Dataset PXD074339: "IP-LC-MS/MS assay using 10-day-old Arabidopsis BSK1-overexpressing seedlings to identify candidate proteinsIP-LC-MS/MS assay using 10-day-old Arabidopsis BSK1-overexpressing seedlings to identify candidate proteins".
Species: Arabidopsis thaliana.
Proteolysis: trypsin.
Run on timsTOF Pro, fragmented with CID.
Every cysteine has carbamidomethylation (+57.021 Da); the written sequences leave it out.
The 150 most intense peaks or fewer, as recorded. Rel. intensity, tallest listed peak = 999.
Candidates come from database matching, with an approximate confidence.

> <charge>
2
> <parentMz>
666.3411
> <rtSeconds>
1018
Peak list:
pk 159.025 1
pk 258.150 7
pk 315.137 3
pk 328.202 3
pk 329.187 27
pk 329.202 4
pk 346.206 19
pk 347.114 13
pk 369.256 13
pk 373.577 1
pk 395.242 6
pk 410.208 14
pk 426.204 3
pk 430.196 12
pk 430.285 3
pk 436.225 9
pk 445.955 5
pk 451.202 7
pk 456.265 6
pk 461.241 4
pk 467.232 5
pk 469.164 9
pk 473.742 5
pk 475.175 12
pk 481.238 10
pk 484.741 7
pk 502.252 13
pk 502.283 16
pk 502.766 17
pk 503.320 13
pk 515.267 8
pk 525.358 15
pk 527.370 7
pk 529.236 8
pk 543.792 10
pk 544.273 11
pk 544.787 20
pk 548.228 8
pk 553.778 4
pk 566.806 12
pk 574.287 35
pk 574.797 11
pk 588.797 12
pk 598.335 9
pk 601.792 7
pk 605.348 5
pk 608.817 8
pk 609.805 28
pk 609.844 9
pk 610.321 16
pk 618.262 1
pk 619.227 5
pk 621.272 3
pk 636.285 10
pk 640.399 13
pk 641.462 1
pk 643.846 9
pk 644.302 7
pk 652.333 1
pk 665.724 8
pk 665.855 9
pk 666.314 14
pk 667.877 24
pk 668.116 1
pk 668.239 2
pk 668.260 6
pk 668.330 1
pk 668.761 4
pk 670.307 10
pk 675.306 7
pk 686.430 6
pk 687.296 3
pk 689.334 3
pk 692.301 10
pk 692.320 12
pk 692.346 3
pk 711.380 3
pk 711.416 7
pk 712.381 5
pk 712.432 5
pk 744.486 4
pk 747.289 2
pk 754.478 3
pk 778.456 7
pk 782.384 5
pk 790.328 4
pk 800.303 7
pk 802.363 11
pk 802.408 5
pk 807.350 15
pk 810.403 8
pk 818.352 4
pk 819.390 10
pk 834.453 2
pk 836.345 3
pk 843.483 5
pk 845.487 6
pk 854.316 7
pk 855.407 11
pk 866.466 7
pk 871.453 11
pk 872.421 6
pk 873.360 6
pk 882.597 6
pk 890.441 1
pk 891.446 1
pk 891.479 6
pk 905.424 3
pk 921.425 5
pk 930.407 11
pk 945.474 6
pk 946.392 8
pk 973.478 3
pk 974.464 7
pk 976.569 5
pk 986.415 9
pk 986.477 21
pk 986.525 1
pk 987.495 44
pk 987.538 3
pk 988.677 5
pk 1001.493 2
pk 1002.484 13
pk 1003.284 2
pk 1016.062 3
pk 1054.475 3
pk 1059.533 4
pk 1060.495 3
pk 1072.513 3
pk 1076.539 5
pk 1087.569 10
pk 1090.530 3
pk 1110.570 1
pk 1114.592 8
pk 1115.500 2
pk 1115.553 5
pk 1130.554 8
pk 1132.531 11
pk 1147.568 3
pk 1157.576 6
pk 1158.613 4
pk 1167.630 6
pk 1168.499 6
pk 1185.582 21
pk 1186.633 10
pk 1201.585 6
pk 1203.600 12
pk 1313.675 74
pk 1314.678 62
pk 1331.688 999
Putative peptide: LAAIRDACDQAK, probability 90%
Mods: only the fixed ones
Monoisotopic mass: 1330.6663 Da
Precursor error: +1.0 ppm
Explained intensity: 55%
Backbone bonds with an ion: 10 of 11
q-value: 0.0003
Precursor neutral mass: 1330.668 Da
Order not shown by the fragments: Q10-A11
Ions assigned: y3-H2O at 328.202, y3-NH3 at 329.187, y3 at 346.206, b4 at 369.256, b8^2 at 436.225, y4 at 461.241, b9-H2O^2 at 484.741, b5 at 525.358, y10^2 at 574.287, y11^2 at 609.805, y5 at 621.272, y6 at 692.301, b7 at 711.416, y7 at 807.350, b8 at 871.453, b9 at 986.477, y9 at 1076.539, y10-NH3 at 1130.554, y10 at 1147.568, b11 at 1185.582, y11-NH3 at 1201.585, prec at 1331.688